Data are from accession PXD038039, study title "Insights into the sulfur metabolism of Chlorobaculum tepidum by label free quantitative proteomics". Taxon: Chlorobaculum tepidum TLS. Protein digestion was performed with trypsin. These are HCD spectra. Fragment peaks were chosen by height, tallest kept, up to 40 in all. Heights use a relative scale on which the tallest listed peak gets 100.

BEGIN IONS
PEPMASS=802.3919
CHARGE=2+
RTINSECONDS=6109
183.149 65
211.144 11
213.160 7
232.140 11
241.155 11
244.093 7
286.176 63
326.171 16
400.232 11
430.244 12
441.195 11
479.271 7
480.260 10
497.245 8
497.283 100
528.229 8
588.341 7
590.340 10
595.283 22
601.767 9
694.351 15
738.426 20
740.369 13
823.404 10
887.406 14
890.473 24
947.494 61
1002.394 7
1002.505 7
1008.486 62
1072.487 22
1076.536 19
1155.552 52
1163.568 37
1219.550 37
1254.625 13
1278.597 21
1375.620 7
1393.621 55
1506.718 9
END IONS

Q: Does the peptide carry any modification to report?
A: No reportable modification.

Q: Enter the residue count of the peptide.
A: It has 15 residues.

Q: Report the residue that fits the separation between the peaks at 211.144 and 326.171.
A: The step is 115.027; aspartate (D) has residue mass 115.027 and matches it.

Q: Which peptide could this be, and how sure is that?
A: PIDDSEGPVVSFEGR
Confidence: very likely

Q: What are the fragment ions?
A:
y2 +GR 232.140
y5 +SFE 595.283
y6 +V 694.351
y8 +PV 890.473
y9 +G 947.494
y10 +E 1076.536
y11 +S 1163.568
y12 +D 1278.597
y13 +D 1393.621
y14 +I 1506.718
b2 +PI 211.144
b3 +D 326.171
b4 +D 441.195
b5 +S 528.229
y13-H2O 1375.620
a2 183.149
int VVS 286.176

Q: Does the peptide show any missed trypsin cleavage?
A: Zero missed sites.